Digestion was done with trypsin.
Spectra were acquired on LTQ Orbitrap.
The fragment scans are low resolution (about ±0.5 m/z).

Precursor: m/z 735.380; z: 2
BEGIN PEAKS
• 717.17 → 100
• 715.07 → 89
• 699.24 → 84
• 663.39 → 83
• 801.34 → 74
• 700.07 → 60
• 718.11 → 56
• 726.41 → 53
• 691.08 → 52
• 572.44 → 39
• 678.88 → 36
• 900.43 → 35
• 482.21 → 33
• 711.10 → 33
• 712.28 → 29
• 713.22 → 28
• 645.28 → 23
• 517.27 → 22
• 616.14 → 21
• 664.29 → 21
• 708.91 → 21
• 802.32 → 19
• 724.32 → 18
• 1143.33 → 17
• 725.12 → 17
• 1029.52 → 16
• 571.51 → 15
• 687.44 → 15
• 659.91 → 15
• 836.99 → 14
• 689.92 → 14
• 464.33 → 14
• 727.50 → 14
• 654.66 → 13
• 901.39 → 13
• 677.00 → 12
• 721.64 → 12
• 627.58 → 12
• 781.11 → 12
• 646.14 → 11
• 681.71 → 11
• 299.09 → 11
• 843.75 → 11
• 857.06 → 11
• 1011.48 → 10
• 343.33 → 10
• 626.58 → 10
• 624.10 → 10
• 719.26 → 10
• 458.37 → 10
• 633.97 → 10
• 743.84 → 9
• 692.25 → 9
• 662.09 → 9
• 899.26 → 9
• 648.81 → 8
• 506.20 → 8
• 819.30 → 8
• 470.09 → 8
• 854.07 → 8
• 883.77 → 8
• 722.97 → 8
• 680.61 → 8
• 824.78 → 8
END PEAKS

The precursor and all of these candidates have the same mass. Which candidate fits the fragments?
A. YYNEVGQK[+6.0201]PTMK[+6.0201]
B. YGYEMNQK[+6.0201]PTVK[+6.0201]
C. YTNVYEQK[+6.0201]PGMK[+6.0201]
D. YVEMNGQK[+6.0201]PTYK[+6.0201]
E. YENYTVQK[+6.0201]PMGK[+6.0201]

Candidate A: YYNEVGQK[+6.0201]PTMK[+6.0201].

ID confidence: 99%
Annotated peaks:
* 482.21 = y4
* 616.14 = y5 +K[+6.0201]
* 801.34 = y7 +GQ
* 900.43 = y8 +V
* 1029.52 = y9 +E
* 1143.33 = y10 +N
* 572.44 = y10++
* 1011.48 = y9-H2O
* 299.09 = a2
* 726.41 = parent-H2O++
* 802.32 = y7 isotope
* 901.39 = y8 isotope